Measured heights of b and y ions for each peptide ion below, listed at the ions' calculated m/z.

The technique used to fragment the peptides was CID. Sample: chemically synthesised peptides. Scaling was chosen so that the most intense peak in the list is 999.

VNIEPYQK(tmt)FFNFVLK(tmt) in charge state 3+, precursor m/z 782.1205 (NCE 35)
327.203 30 b3
376.276 140 y1
456.245 50 b4
489.360 320 y2
553.298 10 b5
588.428 170 y3
601.343 20 b8++
674.877 80 b9++
716.361 50 b6
735.497 130 y4
748.411 150 b10++
750.971 230 y8++
805.432 70 b11++
815.000 40 y9++
844.420 20 b7
849.540 160 y5
878.967 140 b12++
896.532 20 y10++
928.501 210 b13++
945.058 999 y11++
985.043 90 b14++
996.608 100 y6
1009.579 200 y12++
1066.121 70 y13++
1143.676 40 y7

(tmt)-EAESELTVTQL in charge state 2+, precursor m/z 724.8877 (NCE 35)
260.160 156 y2
359.213 62 b1
361.208 843 y3
430.250 125 b2
460.277 156 y4
559.292 218 b3
561.324 281 y5
646.325 468 b4
674.408 218 y6
775.367 156 b5
888.451 343 b6
890.483 187 y8
989.499 250 b7
1088.567 843 b8
1090.563 999 y10
1189.615 218 b9

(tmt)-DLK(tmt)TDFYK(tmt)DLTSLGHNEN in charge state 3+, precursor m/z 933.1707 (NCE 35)
345.197 68 b1
376.146 23 y3
458.281 23 b2
513.205 45 y4
516.310 386 b5++
570.227 79 y5
589.845 23 b6++
671.376 45 b7++
683.311 45 y6
728.883 23 y11++
770.343 79 y7
810.415 45 y12++
815.539 79 b3
850.005 114 b8++
871.390 114 y8
883.949 159 y13++
907.519 999 b9++
964.061 114 b10++
984.474 136 y9
991.987 11 y15++
1014.585 170 b11++
1031.614 261 b5
1058.101 125 b12++
1099.501 45 y10
1114.643 329 b13++
1143.153 250 b14++
1170.615 45 y16++
1178.682 34 b6
1211.683 159 b15++
1227.157 114 y17++
1268.704 23 b16++
1341.745 23 b7
1766.891 23 y13

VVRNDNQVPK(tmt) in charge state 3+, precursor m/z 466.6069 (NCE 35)
237.168 210 y2++
286.702 20 y3++
355.245 20 b3
376.276 70 y1
407.753 20 y5++
413.712 320 b7++
473.328 999 y2
572.397 30 y3
584.315 30 b5
600.338 20 y8++
826.417 140 b7
925.485 100 b8

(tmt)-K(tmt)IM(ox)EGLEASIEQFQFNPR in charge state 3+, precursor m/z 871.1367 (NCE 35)
272.172 210 y2
386.215 263 y3
488.799 158 b4++
517.309 105 b5++
533.283 368 y4
573.852 263 b6++
587.428 53 b1
638.373 894 b7++
661.342 368 y5
673.891 789 b8++
717.407 789 b9++
733.357 263 y12++
773.949 315 b10++
808.410 526 y6
838.471 526 b11++
847.548 53 b3
902.500 315 b12++
936.469 526 y7
976.034 210 b13++
976.590 210 b4
1040.063 473 b14++
1065.511 999 y8
1113.598 526 b15++
1170.619 999 b16++
1178.595 315 y9
1265.627 473 y10
1275.738 53 b7
1336.664 368 y11
1465.707 158 y12
1635.812 105 y14

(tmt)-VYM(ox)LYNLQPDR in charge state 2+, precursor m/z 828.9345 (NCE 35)
314.674 10 y5++
329.239 559 b1
371.696 50 y6++
387.199 430 y3
492.302 340 b2
515.257 150 y4
628.341 190 y5
639.337 220 b3
664.819 20 y10++
742.384 370 y6
752.421 190 b4
905.448 390 y7
915.485 180 b5
1018.532 290 y8
1029.528 190 b6
1142.612 310 b7
1165.567 210 y9
1270.670 919 b8
1328.630 739 y10
1367.723 30 b9
1482.750 999 b10

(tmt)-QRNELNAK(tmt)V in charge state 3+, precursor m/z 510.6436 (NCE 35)
257.669 122 b2++
314.690 171 b3++
358.229 122 b1
379.211 804 b4++
387.258 49 y5++
435.753 268 b5++
451.779 195 y6++
475.344 560 y2
492.775 999 b6++
514.330 24 b2
528.293 219 b7++
546.381 512 y3
586.851 49 y8++
628.373 195 b3
660.424 658 y4
757.415 73 b4
773.508 366 y5
870.500 49 b5
902.551 49 y6
984.542 49 b6
1016.594 49 y7
1055.579 24 b7